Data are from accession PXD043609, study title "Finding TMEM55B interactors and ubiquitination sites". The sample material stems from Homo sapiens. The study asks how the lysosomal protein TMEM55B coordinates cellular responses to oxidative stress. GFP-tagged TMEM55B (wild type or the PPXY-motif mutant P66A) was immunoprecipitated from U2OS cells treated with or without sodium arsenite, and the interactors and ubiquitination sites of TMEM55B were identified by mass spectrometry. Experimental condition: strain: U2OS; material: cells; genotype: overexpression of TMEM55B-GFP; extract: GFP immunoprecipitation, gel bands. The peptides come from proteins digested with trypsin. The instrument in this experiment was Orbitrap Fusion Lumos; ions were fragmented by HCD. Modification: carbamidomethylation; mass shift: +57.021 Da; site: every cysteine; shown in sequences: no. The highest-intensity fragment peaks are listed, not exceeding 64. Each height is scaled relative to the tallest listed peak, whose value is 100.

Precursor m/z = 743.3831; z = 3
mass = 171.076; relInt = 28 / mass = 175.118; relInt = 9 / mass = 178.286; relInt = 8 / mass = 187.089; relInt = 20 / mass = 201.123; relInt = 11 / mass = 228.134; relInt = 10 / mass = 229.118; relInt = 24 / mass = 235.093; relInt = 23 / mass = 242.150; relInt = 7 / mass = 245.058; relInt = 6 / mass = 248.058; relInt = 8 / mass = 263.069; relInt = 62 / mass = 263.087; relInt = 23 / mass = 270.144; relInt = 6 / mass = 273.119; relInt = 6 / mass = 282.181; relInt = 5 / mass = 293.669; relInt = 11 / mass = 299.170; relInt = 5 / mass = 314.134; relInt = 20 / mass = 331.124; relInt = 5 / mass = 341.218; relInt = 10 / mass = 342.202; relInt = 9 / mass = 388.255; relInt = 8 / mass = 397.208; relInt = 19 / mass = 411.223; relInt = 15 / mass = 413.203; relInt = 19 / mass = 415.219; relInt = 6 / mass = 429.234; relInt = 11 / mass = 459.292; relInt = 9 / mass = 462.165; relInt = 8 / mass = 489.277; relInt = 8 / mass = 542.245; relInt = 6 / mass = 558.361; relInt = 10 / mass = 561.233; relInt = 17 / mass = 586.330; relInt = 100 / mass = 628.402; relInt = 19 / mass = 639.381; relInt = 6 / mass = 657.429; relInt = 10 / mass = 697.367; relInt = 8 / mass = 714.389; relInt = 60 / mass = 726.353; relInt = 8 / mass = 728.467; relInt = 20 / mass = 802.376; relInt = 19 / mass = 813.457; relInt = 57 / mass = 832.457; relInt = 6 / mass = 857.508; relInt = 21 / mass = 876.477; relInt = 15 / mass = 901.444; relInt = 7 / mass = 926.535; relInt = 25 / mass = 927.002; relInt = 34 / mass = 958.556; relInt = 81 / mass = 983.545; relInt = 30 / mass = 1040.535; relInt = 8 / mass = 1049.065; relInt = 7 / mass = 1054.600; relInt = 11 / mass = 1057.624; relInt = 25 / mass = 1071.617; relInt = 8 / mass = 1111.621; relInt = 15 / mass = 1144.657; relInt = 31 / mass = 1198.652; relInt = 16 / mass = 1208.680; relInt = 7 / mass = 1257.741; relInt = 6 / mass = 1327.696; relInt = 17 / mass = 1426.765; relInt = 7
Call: MMITSQ(deam)DVLHSWAVPTLGLK - 70%
Precursor neutral mass: 2227.127 Da
Peak identities: 235.093 a2, 263.087 b2, 628.402 y6, 876.477 y16(2+), 927.002 y17(2+), 983.545 y18(2+), 1040.535 y19-NH3(2+), 1049.065 y19(2+), 1054.600 y10-NH3, 1071.617 y10, 1208.680 y11